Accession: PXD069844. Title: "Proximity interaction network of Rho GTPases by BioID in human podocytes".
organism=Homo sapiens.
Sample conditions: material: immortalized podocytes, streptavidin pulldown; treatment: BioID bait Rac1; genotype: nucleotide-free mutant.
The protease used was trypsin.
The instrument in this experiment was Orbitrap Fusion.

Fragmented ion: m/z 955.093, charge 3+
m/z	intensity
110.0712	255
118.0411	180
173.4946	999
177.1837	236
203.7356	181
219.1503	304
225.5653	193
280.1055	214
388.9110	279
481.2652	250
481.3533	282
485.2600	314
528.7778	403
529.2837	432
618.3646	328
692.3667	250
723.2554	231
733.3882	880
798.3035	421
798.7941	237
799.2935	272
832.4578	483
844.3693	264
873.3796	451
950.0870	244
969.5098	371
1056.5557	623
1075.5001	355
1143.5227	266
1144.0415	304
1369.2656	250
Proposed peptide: FVSDEHYDENEDDLVSHVDGSVISR
Est. probability: 0.90
Mods: none | Molecular formula: C121H179N33O48 | Calculated mass: 2862.2580 Da | Cleavages seen: 8 of 24 | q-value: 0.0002 | Organism: Homo sapiens | Precursor neutral mass: 2862.257 Da | Residues whose order the peaks leave open: F1-E5, H6-D12, L14-V15, G20-R25
Identified fragments: 618.3646 y(6); 733.3882 y(7) +D; 832.4578 y(8) +V; 969.5098 y(9) +H; 485.2600 y(9)²⁺; 1056.5557 y(10) +S; 528.7778 y(10)²⁺; 692.3667 y(13)²⁺ +DLV; 1143.5227 y(20)²⁺; 798.3035 b(13)²⁺; 219.1503 a(2); 110.0712 Imm-H; 529.2837 y(10)²⁺ iso1